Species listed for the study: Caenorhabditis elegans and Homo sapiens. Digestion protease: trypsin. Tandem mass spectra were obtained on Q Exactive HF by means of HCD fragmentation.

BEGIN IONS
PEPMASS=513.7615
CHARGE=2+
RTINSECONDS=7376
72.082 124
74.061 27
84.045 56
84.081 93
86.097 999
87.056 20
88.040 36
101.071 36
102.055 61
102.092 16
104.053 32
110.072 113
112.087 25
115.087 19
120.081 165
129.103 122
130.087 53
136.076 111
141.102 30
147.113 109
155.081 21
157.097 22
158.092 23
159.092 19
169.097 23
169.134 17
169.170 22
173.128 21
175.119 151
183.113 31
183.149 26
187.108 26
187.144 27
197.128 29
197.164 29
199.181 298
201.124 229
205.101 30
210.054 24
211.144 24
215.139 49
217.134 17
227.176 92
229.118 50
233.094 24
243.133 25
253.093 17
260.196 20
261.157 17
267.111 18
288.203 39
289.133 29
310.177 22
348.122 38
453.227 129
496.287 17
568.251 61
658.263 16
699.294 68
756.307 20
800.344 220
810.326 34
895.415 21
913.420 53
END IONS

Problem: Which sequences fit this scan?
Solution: ILTMDFMR (very high, 99%)

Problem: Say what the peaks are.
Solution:
86.097 imm(L/I)
199.181 a2
800.344 y6
120.081 imm(F)
175.119 y1
453.227 y3
227.176 b2
699.294 y5
568.251 y4
913.420 y7
215.139 int LT
348.122 int TMD
88.040 imm(D)
104.053 imm(M)
205.101 int TM-CO
197.128 int LT-H2O
289.133 y2-NH3
74.061 imm(T)
187.144 int LT-CO
112.087 imm(R-NH3)
233.094 int TM
158.092 y1-NH3
895.415 y7-H2O